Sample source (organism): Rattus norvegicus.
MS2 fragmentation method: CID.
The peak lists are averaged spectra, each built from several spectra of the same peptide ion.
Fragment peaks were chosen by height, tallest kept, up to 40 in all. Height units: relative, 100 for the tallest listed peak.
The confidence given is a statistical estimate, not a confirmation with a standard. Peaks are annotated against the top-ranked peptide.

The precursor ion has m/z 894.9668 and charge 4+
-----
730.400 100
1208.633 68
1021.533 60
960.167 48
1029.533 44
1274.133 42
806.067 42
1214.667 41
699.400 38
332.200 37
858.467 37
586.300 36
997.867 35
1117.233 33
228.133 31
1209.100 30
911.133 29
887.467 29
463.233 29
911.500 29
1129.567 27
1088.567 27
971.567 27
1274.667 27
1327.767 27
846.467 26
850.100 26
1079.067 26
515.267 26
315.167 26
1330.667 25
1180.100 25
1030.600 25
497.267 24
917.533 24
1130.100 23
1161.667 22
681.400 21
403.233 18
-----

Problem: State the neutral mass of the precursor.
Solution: 3575.838 Da, where the mass equals 4 times (m/z − 1.00728).

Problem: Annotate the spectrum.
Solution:
y5: 463.23
y8: 730.40
y9: 858.47
y10: 971.57
y12: 1214.67
y13: 1327.77
y19++: 1029.53
y20++: 1079.07
y21++: 1129.57
y22++: 1180.10
y23++: 1208.63
y23+++: 806.07
y24++: 1274.13
y25++: 1330.67
y25+++: 887.47
y26+++: 911.13
y27+++: 960.17
y28+++: 997.87
y29+++: 1021.53
y32+++: 1117.23
b3: 228.13
b4: 315.17
b6: 515.27
b7: 586.30
b8: 699.40
b9: 846.47
b10: 917.53
b11: 1030.60
b12: 1161.67
b6-H2O: 497.27
b8-H2O: 681.40
internal ALF: 332.20
internal ALFA: 403.23

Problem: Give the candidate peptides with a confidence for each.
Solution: GAVSSLALFALMGTTVC(cam)SAFQHLGWIKPGLGSGSR (confidence 99%)

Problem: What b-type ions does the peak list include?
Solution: b3, b4, b6, b7, b8, b9, b10, b11 and b12.

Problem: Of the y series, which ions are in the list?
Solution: y5, y8, y9, y10, y12, y13, y19, y20, y21, y22, y23, y24, y25, y26, y27, y28, y29 and y32.

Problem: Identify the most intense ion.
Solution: m/z 730.400 is identified as y8, representing the last 8 residues (PGLGSGSR), charge 1+.